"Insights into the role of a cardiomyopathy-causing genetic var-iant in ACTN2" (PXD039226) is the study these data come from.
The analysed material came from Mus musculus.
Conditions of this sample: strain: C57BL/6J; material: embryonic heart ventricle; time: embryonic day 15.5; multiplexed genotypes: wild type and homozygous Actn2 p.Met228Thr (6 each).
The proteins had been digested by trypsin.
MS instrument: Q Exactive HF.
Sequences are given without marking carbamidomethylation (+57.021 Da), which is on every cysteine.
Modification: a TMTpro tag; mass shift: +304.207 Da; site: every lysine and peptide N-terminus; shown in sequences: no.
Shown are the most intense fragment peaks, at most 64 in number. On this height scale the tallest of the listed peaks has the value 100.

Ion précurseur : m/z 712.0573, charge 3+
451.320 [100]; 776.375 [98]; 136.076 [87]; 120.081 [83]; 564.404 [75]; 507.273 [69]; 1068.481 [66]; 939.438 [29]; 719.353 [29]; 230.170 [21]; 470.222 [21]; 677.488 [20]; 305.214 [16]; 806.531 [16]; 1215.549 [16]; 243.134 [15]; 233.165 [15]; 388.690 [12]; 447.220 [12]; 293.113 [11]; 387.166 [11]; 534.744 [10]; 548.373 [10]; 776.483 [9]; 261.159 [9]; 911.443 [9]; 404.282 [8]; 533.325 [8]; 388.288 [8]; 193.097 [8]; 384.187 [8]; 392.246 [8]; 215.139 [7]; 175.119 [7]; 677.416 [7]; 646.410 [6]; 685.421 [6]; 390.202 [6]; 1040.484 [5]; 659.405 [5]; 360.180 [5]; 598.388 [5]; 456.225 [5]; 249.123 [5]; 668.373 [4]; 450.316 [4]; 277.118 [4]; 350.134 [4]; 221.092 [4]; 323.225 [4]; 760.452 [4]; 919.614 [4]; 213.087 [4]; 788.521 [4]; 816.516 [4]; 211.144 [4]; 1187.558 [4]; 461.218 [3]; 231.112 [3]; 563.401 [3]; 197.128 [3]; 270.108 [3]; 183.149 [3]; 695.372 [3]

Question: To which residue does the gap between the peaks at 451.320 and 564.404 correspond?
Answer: The gap equals 113.084 and corresponds to leucine or isoleucine (L/I), which has a residue mass of 113.084.

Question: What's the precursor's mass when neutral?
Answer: Mass (neutral) 2133.150 Da, computed as (m/z − 1.00728) × 3.

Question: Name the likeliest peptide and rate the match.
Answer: SDPDGYEFLEILK [firm, 99%]

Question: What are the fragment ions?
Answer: 120.081: Imm-F; 136.076: Imm-Y; 193.097: int(GY-CO); 213.087: int(DP); 215.139: int(LE-CO); 221.092: int(GY); 233.165: int(FL-CO); 243.134: int(LE); 249.123: int(EF-CO); 261.159: int(FL); 270.108: int(PDG); 277.118: int(EF); 293.113: int(YE); 305.214: intact tag; 350.134: int(GYE); 390.202: int(EFL); 392.246: b1+; 451.320: y1+; 507.273: b2+; 564.404: y2+; 677.488: y3+; 719.353: b4+; 776.375: b5+; 788.521: y4-H2O+; 806.531: y4+; 911.443: a6+; 919.614: y5+; 939.438: b6+; 1040.484: a7+; 1068.481: b7+; 1187.558: a8+; 1215.549: b8+

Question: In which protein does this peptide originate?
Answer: Calsequestrin-2 (Casq2, O09161), residues 277 to 289.